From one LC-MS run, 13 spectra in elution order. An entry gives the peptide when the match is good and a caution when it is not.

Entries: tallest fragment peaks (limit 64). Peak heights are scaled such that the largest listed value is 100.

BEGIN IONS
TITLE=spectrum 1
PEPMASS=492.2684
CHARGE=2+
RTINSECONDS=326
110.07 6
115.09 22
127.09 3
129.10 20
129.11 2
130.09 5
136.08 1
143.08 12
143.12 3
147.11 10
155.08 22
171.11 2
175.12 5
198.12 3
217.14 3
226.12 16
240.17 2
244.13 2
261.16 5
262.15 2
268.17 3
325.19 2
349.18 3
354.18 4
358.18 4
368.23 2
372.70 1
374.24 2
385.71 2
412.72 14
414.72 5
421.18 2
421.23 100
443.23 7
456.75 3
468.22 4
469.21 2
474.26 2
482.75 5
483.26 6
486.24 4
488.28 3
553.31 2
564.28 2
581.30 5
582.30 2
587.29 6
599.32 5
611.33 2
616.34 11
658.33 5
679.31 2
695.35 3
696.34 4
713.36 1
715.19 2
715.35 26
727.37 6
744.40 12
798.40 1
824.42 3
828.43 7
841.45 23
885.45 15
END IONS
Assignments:
- 115.09: a2
- 129.10: y1-H2O
- 130.09: y1-NH3
- 143.08: b2
- 147.11: y1
- 198.12: internal-PQ-CO
- 226.12: internal-PQ
- 244.13: y2-NH3
- 261.16: y2
- 354.18: internal-PQQ
- 372.70: y6(2+)
- 374.24: y3
- 412.72: y7-NH3(2+)
- 421.23: y7(2+)
- 456.75: y8(2+)
- 468.22: internal-PQQN
- 488.28: y4
- 581.30: internal-PQQNL
- 599.32: y5-NH3
- 616.34: y5
- 695.35: internal-PQQNLN
- 727.37: y6-NH3
- 744.40: y6
- 841.45: y7
Rank 1: AAPQQNLNK
Chance of being right: 99%
Modified residues: none; Formula: C41H70N14O14; Precursor error: +2.7 ppm; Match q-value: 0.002

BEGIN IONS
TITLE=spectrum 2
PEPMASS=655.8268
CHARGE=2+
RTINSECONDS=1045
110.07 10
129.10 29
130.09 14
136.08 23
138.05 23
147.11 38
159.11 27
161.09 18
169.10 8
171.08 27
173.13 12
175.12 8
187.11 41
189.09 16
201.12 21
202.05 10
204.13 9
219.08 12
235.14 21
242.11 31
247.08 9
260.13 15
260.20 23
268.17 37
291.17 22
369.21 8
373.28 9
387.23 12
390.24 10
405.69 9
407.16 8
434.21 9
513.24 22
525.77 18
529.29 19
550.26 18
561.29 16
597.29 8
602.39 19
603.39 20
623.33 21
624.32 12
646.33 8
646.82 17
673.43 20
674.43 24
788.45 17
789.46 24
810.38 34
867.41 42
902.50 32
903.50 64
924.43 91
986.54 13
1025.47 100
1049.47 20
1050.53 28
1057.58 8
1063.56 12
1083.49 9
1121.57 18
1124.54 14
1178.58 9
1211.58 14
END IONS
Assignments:
- 129.10: y1-H2O
- 130.09: y1-NH3
- 147.11: y1
- 161.09: a2
- 171.08: b2-H2O
- 189.09: b2
- 242.11: b3-H2O
- 260.13: b3
- 260.20: y2
- 373.28: y3
- 407.16: b4
- 602.39: y6
- 603.39: y6 iso1
- 673.43: y7
- 674.43: y7 iso1
- 788.45: y8
- 789.46: y8 iso1
- 902.50: y9
- 903.50: y9 iso1
- 1049.47: b11
Rank 1: TSAM[Oxidation]NDAGTALLK isolated at M+2
Chance of being right: 95%
Other possibilities: TSAM[Oxidation]N[Deamidated]DAGTALLK isolated at M+1 [5%]
Modified residues: oxidation on M4; Formula: C53H93N15O21S; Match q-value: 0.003

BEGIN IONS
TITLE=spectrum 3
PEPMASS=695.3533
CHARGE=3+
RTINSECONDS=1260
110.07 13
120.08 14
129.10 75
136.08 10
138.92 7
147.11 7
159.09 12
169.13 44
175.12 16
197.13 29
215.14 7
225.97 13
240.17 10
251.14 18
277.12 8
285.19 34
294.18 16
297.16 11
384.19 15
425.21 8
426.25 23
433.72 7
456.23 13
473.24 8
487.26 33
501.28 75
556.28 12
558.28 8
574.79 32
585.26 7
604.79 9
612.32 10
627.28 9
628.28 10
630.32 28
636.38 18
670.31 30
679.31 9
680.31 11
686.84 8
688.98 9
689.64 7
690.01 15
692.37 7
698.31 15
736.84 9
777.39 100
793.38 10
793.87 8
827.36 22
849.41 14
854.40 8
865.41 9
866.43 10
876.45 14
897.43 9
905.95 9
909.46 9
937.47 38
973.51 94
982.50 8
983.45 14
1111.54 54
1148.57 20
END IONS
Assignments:
- 120.08: immonium F
- 129.10: a1
- 169.13: internal-PV-CO
- 175.12: y1
- 197.13: internal-PV
- 251.14: y5(2+)
- 277.12: internal-FE
- 285.19: b2
- 297.16: internal-PAQ
- 425.21: internal-PAQQ
- 456.23: b8(2+)
- 473.24: internal-EPVF
- 487.26: y9(2+)
- 501.28: y5
- 556.28: b10(2+)
- 604.79: b11(2+)
- 612.32: y6-H2O
- 630.32: y6
- 679.31: y13-H2O(2+)
- 692.37: b6-NH3
- 777.39: y7
- 876.45: y8
- 973.51: y9
- 982.50: b9
- 1111.54: b10
Rank 1: [Carbamidomethyl]-VKPAQQSDAEPVFEPATGR
Chance of being right: 50%
Other possibilities: VK[Carbamidomethyl]PAQQSDAEPVFEPATGR [20%]

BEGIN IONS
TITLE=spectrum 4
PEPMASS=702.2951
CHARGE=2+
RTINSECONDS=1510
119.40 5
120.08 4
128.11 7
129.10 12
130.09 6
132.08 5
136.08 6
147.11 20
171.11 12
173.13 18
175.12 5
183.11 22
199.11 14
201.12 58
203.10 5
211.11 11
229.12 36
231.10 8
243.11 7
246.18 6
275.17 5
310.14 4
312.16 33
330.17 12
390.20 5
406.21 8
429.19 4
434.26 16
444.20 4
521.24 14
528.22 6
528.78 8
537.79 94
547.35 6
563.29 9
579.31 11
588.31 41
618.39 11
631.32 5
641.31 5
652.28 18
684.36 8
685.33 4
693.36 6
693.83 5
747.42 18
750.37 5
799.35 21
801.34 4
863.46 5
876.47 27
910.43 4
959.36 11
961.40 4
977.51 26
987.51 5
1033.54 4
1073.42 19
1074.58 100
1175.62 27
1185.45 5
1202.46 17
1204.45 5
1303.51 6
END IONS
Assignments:
- 120.08: immonium F
- 129.10: y1-H2O
- 130.09: y1-NH3
- 147.11: y1
- 173.13: a2
- 183.11: b2-H2O
- 201.12: b2
- 246.18: y2
- 312.16: b3-H2O
- 330.17: b3
- 406.21: y3
- 444.20: b4
- 521.24: y4
- 652.28: y5
- 799.35: y6
- 1073.42: y8
- 1185.45: y9-NH3
- 1202.46: y9
- 1303.51: y10
Rank 1: VTENC[Carbamidomethyl]FMDC[Carbamidomethyl]VK isolated at M+1
Chance of being right: 99%
Modified residues: carbamidomethylation on C5 and carbamidomethylation on C9; Formula: C57H91N15O20S3; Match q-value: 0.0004; Organism: Scophthalmus maximus

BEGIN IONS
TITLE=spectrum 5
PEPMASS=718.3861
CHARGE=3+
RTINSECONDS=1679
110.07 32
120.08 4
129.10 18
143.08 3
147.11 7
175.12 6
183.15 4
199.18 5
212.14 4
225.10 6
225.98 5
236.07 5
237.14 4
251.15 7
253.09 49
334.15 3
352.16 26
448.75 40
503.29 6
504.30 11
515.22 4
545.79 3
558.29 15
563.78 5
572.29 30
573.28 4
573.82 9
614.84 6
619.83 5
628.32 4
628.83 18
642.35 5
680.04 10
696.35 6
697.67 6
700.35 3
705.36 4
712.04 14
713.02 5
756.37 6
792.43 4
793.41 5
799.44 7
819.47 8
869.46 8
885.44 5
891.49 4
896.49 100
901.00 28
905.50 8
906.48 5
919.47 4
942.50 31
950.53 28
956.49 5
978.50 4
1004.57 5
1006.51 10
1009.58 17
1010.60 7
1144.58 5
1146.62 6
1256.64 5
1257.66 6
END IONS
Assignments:
- 110.07: immonium H
- 175.12: y1
- 225.10: a2
- 237.14: internal-HV
- 251.15: internal-LH
- 253.09: b2
- 334.15: b3-H2O
- 352.16: b3
- 448.75: y8(2+)
- 515.22: b4
- 563.78: b9-NH3(2+)
- 572.29: b9(2+)
- 573.82: y10(2+)
- 619.83: b10-H2O(2+)
- 628.32: b5
- 628.83: b10(2+)
- 642.35: y11(2+)
- 712.04: prec-H2O(3+)
- 756.37: b6
- 799.44: y7
- 819.47: y14(2+)
- 869.46: b7
- 896.49: y8
- 901.00: y15(2+)
- 950.53: y16(2+)
- 1006.51: b8
- 1009.58: y9
- 1146.62: y10
- 1256.64: b10
- 1257.66: b10 iso1
Rank 1: DHVYLQLHHLPPQQLASR isolated at M+1
Chance of being right: 99%
Modified residues: none; Formula: C97H150N30O26; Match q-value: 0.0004; Organism: Scophthalmus maximus

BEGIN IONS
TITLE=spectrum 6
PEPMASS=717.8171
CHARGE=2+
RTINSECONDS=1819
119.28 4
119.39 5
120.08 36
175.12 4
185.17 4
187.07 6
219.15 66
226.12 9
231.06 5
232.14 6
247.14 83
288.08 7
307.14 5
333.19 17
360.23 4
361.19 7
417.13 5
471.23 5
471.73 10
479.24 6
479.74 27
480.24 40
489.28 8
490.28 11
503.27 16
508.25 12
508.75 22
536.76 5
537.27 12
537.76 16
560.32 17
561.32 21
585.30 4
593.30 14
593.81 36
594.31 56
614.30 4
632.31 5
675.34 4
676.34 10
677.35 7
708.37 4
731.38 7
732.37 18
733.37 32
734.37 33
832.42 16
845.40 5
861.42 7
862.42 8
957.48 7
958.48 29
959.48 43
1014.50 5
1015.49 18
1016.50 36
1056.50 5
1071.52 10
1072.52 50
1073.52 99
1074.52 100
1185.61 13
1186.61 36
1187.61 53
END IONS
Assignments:
- 231.06: b2
- 288.08: b3
- 307.14: y2
- 417.13: b4
- 503.27: y4
- 614.30: y5-H2O
- 632.31: y5
- 731.38: y6
- 832.42: y7
Rank 1: DDGEWTVEPVC[Carbamidomethyl]K
Chance of being right: 90%
Modified residues: carbamidomethylation on C11; Formula: C61H91N15O23S; Precursor error: +4.4 ppm; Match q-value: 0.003

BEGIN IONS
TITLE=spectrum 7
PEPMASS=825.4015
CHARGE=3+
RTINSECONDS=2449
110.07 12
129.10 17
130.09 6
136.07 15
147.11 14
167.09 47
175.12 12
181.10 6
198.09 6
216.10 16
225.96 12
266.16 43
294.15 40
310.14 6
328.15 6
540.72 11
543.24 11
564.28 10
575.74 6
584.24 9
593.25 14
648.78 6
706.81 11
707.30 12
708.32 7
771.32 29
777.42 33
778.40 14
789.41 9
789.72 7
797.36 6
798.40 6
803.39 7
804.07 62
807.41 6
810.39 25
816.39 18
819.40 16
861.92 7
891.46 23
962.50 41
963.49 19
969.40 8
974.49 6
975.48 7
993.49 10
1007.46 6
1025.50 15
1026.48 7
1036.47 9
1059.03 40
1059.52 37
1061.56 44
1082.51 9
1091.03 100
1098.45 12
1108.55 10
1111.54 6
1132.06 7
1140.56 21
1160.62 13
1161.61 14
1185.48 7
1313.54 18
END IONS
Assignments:
- 129.10: y1-H2O
- 130.09: y1-NH3
- 136.07: immonium Y
- 147.11: y1
- 310.14: internal-PET-H2O
- 328.15: internal-PET
- 543.24: internal-PTESQ
- 771.32: b7
- 777.42: y6
- 819.40: prec-NH3(3+)
- 891.46: y7
- 962.50: y8
- 969.40: b9
- 1061.56: y9
- 1098.45: b10
- 1160.62: y10
- 1185.48: b11
- 1313.54: b12
Rank 1: APETEDQPTESQVVANPEQYIK isolated at M+1
Chance of being right: 90%
Modified residues: none; Formula: C106H165N27O41; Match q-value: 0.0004

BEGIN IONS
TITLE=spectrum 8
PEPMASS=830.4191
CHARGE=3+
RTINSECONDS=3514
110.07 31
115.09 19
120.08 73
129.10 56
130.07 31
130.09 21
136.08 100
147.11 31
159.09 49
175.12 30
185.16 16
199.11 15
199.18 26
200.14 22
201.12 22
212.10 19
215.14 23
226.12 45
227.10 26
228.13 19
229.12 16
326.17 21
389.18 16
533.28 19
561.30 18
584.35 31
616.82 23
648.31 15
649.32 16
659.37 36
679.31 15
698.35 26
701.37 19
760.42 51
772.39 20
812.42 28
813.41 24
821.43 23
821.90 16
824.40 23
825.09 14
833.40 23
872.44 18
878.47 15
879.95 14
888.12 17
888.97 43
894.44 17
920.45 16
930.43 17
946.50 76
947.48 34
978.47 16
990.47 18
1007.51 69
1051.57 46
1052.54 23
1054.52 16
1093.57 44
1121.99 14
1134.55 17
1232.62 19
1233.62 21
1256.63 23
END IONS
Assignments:
- 110.07: immonium H
- 120.08: immonium F
- 129.10: y1-H2O
- 130.09: y1-NH3
- 136.08: immonium Y
- 147.11: y1
- 159.09: immonium W
- 199.11: internal-EP-CO
- 199.18: a2
- 200.14: internal-VQ-CO
- 201.12: internal-IS
- 226.12: internal-PQ
- 227.10: internal-EP
- 228.13: internal-VQ
- 229.12: internal-DI
- 389.18: internal-PQY
- 616.82: b11(2+)
- 659.37: y6
- 698.35: b12(2+)
- 760.42: y7
- 824.40: prec-NH3(3+)
- 878.47: b8
- 946.50: y8
- 1007.51: b9
- 1093.57: y9
- 1232.62: b11
- 1233.62: b11 iso1
- 1256.63: y10
Rank 1: LLGEHISQEPQYFWTGVQDIK isolated at M+1
Chance of being right: 90%
Modified residues: none; Formula: C115H170N28O34; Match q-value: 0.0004

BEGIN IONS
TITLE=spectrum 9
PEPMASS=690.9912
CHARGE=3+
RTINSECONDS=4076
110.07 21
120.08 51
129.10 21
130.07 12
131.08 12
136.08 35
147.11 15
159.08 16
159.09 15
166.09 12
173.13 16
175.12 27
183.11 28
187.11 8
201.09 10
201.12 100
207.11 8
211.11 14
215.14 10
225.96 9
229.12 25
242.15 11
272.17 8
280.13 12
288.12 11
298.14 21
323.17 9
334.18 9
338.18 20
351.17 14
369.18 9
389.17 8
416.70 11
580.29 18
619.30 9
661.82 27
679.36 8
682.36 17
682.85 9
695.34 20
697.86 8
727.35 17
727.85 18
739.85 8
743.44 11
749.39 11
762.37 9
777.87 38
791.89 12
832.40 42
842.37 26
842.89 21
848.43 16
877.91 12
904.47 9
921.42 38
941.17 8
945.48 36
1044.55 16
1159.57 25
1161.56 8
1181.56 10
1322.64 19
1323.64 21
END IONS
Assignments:
- 110.07: immonium H
- 131.08: internal-SA-CO
- 136.08: immonium Y
- 159.08: internal-SA
- 175.12: y1
- 187.11: internal-VS
- 201.09: internal-AE
- 201.12: a2
- 211.11: b2-H2O
- 229.12: b2
- 288.12: internal-SAE
- 298.14: b3-H2O
- 338.18: y2
- 369.18: b4-H2O
- 389.17: internal-SAET
- 416.70: y6(2+)
- 580.29: y9(2+)
- 661.82: y10(2+)
- 695.34: y5
- 727.35: y11(2+)
- 727.85: y11(2+) iso1
- 777.87: y12(2+)
- 832.40: y6
- 877.91: y14(2+)
- 921.42: y15(2+)
- 945.48: y7
- 1044.55: y8
- 1159.57: y9
- 1322.64: y10
- 1323.64: y10 iso1
Rank 1: EVSAETMYDVLHDIEYR isolated at M+1
Chance of being right: 99%
Modified residues: none; Formula: C90H136N22O32S; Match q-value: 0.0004

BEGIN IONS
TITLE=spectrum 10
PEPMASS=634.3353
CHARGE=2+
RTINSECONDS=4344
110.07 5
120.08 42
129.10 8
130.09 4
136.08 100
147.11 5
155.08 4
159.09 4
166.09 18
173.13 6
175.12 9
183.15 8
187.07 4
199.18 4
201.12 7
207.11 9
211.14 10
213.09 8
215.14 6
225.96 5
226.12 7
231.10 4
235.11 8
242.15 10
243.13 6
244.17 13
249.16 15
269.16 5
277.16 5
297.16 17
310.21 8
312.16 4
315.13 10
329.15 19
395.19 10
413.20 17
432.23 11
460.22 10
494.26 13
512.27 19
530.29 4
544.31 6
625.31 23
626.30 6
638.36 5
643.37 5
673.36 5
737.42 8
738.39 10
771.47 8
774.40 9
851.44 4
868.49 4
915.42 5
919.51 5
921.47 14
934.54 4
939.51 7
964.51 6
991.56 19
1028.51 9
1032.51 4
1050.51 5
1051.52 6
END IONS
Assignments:
- 120.08: immonium F
- 136.08: immonium Y
- 155.08: internal-PG
- 166.09: y1
- 173.13: internal-TV-CO
- 183.15: internal-LP-CO
- 201.12: internal-TV
- 207.11: internal-AY-CO
- 211.14: internal-LP
- 213.09: b2-H2O
- 226.12: internal-PGA
- 231.10: b2
- 235.11: internal-AY
- 297.16: internal-PGAA
- 310.21: internal-VLP
- 312.16: b3-H2O
- 329.15: y2
- 413.20: b4-H2O
- 460.22: internal-PGAAY
- 512.27: b5-H2O
- 530.29: b5
- 625.31: y6
- 643.37: b6
- 738.39: y7
- 868.49: b9
- 939.51: b10
Rank 1: ETVTVLPGAAYF
Chance of being right: 99%
Modified residues: none; Formula: C60H90N12O18; Precursor error: +5.1 ppm; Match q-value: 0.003

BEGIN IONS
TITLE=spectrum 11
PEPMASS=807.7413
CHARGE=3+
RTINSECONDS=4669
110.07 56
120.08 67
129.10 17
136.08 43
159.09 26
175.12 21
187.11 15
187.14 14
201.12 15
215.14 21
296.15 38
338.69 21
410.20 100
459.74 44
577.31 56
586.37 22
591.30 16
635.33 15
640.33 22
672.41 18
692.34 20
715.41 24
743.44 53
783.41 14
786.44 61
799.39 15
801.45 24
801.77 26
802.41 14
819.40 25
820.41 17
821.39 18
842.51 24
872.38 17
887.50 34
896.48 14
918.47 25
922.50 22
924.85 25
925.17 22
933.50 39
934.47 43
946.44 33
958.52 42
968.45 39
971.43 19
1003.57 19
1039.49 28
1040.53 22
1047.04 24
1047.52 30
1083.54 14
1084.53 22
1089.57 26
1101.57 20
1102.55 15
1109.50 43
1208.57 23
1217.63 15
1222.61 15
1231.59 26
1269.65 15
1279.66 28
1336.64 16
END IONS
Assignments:
- 120.08: immonium F
- 175.12: y1
- 410.20: internal-SPQP
- 577.31: y5
- 692.34: y6
- 821.39: y7
- 934.47: y17(2+)
- 968.45: y8
- 1039.49: y9
- 1083.54: b11-H2O
- 1084.53: b11-NH3
- 1101.57: b11
- 1269.65: b13
Rank 1: LGASPQPDLLSPALAFEDPSAFR with a sodium ion in place of a proton (+21.982 Da) (unlocalised)
Chance of being right: 40%

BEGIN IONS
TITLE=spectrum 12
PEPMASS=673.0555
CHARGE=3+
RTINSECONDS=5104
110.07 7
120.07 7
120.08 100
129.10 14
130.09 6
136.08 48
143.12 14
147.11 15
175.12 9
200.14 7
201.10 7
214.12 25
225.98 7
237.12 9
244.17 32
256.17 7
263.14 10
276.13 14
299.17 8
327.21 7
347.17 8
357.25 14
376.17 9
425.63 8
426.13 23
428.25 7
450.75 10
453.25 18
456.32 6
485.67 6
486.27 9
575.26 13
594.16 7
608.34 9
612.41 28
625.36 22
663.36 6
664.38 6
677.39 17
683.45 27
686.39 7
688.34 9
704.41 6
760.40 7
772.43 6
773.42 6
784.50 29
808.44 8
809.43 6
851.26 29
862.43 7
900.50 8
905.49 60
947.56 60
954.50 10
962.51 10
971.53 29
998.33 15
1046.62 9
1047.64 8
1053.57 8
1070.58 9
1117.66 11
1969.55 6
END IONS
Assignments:
- 120.08: immonium F
- 129.10: y1-H2O
- 130.09: y1-NH3
- 136.08: immonium Y
- 147.11: y1
- 214.12: b2
- 244.17: y2
- 256.17: internal-GVV
- 263.14: internal-VY
- 276.13: internal-FQ
- 299.17: internal-LQG
- 327.21: b3
- 347.17: internal-FQA
- 357.25: y3
- 456.32: y4
- 608.34: b6-NH3
- 612.41: y6
- 625.36: b6
- 683.45: y7
- 772.43: b7
- 784.50: y8
- 900.50: b8
- 947.56: y9
- 954.50: b9-NH3
- 971.53: b9
- 1046.62: y10
- 1053.57: b10-NH3
- 1070.58: b10
- 1117.66: y11
Rank 1: VNLQGIFQAVYTAGVVLPK
Chance of being right: 99%
Modified residues: none; Formula: C95H153N23O25; Precursor error: +1.9 ppm; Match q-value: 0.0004

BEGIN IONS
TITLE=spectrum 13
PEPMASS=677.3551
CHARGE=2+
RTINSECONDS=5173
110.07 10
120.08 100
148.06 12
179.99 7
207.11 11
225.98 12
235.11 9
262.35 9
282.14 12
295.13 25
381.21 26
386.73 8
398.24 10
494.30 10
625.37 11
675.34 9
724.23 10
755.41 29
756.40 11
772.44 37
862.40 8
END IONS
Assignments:
- 120.08: immonium F
- 148.06: y1
- 207.11: internal-SF-CO
- 235.11: internal-SF
- 282.14: b2-NH3
- 295.13: y2
- 381.21: b3-NH3
- 398.24: b3
- 494.30: b4-NH3
- 625.37: b5
- 755.41: b6-NH3
- 772.44: b6
Rank 1: [Carbamidomethyl]-QIVLNFLSSFE
Chance of being right: 25%

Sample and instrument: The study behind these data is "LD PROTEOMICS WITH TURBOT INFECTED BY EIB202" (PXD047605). Sample species: Scophthalmus maximus. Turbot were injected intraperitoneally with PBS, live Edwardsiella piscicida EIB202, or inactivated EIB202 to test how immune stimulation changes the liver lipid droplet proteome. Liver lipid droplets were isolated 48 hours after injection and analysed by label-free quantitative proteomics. Conditions of this sample: material: liver lipid droplets; time: 48 hours post-injection; treatment: PBS injection (control). The sample was digested using trypsin. Fragmentation by HCD; spectra measured on Q Exactive HF.